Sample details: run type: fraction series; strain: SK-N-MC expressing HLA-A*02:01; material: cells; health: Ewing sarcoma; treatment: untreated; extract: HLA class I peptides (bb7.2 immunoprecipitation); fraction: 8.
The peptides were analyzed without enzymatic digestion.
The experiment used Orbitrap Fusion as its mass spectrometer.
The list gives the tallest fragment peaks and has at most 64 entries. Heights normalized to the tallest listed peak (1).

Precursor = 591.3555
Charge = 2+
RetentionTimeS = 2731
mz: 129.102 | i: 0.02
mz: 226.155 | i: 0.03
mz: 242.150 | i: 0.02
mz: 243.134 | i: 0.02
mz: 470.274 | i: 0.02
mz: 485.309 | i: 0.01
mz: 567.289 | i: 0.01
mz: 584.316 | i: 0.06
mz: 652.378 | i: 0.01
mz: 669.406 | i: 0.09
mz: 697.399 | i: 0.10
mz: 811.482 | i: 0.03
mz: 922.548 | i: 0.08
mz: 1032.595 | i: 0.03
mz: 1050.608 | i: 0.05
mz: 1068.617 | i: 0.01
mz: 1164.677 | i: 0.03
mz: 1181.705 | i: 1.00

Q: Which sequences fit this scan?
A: RIAENLPKQL
Estimated confidence: 99%
Alternatives: none found

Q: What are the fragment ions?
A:
| m/z | ion |
|---|---|
| 1181.705 | p |
| 697.399 | b6 |
| 669.406 | a6 |
| 922.548 | b8 |
| 584.316 | b5 |
| 1050.608 | b9 |
| 1032.595 | b9-H2O |
| 242.150 | y2-H2O |
| 470.274 | b4 |
| 243.134 | y2-NH3 |
| 485.309 | y4 |
| 567.289 | b5-NH3 |

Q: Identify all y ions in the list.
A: y4.

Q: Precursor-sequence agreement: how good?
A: We calculate m/z 591.3537, so the error is +3.1 ppm.

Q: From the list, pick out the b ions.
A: b4, b5, b6, b8 and b9.